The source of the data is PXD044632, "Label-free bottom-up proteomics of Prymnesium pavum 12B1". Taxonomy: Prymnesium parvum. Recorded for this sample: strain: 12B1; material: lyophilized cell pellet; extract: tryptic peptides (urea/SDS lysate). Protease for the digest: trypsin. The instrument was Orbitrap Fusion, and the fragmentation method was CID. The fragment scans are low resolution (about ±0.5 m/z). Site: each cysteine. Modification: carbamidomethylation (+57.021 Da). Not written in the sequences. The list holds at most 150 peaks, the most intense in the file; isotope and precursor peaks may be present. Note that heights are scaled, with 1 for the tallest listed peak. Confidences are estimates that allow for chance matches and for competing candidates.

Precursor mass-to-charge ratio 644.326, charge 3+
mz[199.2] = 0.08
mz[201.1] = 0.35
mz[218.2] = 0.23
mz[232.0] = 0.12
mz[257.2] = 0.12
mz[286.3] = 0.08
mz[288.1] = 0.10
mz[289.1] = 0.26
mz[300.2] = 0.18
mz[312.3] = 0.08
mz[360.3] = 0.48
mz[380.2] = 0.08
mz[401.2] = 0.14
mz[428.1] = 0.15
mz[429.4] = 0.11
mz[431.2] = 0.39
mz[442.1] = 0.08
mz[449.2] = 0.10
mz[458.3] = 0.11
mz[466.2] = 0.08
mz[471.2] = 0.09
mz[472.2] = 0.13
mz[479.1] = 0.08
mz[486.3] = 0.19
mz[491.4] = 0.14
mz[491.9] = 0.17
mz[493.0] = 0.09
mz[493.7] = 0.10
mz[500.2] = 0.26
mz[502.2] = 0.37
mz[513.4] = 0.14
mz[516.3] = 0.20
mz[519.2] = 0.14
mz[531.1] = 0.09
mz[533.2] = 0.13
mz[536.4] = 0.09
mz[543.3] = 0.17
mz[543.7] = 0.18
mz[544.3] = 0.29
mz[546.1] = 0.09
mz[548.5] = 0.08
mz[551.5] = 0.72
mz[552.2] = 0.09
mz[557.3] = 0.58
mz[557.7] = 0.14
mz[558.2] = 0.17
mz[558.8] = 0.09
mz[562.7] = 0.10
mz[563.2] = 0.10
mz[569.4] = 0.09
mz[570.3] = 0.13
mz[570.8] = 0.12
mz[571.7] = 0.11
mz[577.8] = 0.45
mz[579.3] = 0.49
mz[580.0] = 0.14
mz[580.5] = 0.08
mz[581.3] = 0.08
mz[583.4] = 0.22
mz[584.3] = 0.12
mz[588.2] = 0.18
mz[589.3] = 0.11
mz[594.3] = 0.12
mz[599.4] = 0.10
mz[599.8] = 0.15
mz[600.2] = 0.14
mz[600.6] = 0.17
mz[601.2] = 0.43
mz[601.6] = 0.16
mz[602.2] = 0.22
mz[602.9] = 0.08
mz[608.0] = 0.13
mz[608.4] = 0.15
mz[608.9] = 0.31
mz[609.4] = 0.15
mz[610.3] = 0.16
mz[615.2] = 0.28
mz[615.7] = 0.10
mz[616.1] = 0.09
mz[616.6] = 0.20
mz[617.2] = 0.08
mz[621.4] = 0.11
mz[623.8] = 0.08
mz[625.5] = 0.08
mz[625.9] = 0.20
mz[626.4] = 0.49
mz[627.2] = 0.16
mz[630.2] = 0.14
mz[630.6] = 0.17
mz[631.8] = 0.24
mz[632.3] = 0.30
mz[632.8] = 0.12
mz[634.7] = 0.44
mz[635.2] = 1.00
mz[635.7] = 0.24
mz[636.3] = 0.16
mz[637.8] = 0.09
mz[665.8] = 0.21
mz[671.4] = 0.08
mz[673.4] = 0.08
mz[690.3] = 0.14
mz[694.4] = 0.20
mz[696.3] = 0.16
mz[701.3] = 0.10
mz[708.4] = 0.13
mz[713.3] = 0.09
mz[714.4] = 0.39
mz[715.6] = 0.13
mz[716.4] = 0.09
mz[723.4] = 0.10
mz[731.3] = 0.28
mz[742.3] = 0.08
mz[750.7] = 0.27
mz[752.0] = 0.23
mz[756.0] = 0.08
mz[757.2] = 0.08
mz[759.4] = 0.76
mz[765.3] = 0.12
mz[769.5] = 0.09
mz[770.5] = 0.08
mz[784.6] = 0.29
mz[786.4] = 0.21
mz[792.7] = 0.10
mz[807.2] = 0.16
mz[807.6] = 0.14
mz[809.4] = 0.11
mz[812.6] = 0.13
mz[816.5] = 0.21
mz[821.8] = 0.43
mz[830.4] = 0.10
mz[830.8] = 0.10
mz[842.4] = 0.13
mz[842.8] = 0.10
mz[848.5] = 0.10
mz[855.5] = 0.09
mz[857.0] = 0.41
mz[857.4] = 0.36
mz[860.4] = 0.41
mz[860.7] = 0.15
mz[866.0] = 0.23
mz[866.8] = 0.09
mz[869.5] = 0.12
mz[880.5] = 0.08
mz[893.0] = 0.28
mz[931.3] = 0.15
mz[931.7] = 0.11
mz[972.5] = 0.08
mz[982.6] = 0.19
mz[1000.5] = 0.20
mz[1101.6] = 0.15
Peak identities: b2 = 201.1 | y2 = 218.2 | y3 = 289.1 | b3 = 300.2 | y4 = 360.3 | y8++ = 380.2 | y5 = 431.2 | y10++ = 466.2 | b5 = 500.2 | y6 = 502.2 | b11++ = 551.5 | b12-H2O++ = 577.8 | b6 = 601.2 | b7-H2O = 696.3 | b7 = 714.4 | y16++ = 752.0 | y8 = 759.4 | b16++ = 786.4 | y17++ = 816.5 | b17++ = 821.8 | y9 = 830.4 | b8 = 842.4 | b18++ = 857.4 | y18++ = 866.0 | b19++ = 893.0 | a10 = 972.5 | b10 = 1000.5 | b11 = 1101.6
Rank 1: AEVEATLQSATAEQAAAAAK
How sure: very strong
Modified residues: none
Molecular formula: C80H135N23O32
Matched intensity: 30%
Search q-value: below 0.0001
Source protein: PH domain-containing protein (AB1Y20_016544, A0AB34IDU8)
Species: Prymnesium parvum
Neutral mass: 1929.956 Da